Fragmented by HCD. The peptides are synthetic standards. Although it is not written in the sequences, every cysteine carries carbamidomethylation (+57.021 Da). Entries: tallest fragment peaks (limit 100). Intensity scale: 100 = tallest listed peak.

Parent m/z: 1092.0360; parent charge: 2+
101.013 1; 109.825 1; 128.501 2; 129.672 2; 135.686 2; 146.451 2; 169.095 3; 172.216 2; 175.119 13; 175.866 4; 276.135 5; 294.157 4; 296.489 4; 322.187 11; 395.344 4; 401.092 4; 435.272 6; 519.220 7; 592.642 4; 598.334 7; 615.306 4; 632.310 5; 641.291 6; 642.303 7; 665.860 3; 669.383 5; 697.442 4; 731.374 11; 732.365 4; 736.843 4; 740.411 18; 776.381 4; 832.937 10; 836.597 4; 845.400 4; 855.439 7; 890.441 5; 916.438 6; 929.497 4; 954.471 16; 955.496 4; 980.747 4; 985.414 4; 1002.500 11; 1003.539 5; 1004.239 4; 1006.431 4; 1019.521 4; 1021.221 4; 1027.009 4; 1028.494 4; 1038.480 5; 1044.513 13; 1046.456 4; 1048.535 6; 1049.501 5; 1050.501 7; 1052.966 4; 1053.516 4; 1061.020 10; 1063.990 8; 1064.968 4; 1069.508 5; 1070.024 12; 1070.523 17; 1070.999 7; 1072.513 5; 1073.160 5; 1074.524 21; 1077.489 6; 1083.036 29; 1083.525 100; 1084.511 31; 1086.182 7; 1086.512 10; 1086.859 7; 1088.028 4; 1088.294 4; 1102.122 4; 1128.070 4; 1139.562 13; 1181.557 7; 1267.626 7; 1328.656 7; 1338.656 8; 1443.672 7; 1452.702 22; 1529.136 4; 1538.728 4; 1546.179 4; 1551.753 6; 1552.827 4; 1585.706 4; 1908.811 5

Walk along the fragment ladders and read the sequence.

The 2+ precursor ion, m/z 1092.0360, has neutral mass 2182.057 Da.

y ladder, starting at 19.018 for water plus a proton, read from the C-terminus:
y1 175.119: +156.101 = R
y2 322.187: +147.068 = F
y3 435.272: +113.085 = L/I
y4 598.334: +163.062 = Y
y5 669.383: +71.049 = A
y6 740.411: +71.028 = A
y7 855.439: +115.028 = D
y8 1002.500: +147.061 = F
y9 1139.562: +137.062 = H
y10 1267.626: +128.064 = Q
y11 1338.656: +71.030 = A
y12 1452.702: +114.046 = N
y13 1551.753: +99.051 = V
From: last y ion; to: whole peptide (MH+); difference: 631.31 = a gap of unknown composition

b ions read from the N-terminal end; the starting point is a proton (1.007):
b2 276.135: +275.128 = a gap consistent with F + Q, or K + M(+15.99)
b4 519.220: +243.085 = a gap consistent with D + Q, or E + N, or G + W
b5 632.310: +113.090 = L/I
b6 731.374: +99.064 = V
b7 845.400: +114.026 = N
b8 916.438: +71.038 = A
b9 1044.513: +128.075 = Q
b10 1181.557: +137.044 = H
b12 1443.672: +262.115 = a gap consistent with D + F, or V + Y

Result: [275.128 Da][243.085 Da]LVNAQHFDAAYLFR, incomplete where a mass is shown. L stands for leucine or isoleucine, which have the same mass.

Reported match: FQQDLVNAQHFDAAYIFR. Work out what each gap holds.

275.128 = FQ (calculated 275.127)
243.085 = QD (calculated 243.086)
Total: 2182.060 Da calculated, 2182.057 Da from the precursor.

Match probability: 0.99
Ion assignments: y1 (175.119) | y2 (322.187) | y3 (435.272) | y4 (598.334) | y5 (669.383) | y6 (740.411) | y7 (855.439) | y8 (1002.500) | y9 (1139.562) | y10 (1267.626) | y11 (1338.656) | y12 (1452.702) | y13 (1551.753) | y13²⁺ (776.381) | y14²⁺ (832.937) | y15²⁺ (890.441) | y16²⁺ (954.471) | b2 (276.135) | b4 (519.220) | b5 (632.310) | b6 (731.374) | b7 (845.400) | b8 (916.438) | b9 (1044.513) | b10 (1181.557) | b11 (1328.656) | b12 (1443.672) | p-H2O²⁺ (1083.036) | p-NH3²⁺ (1083.525)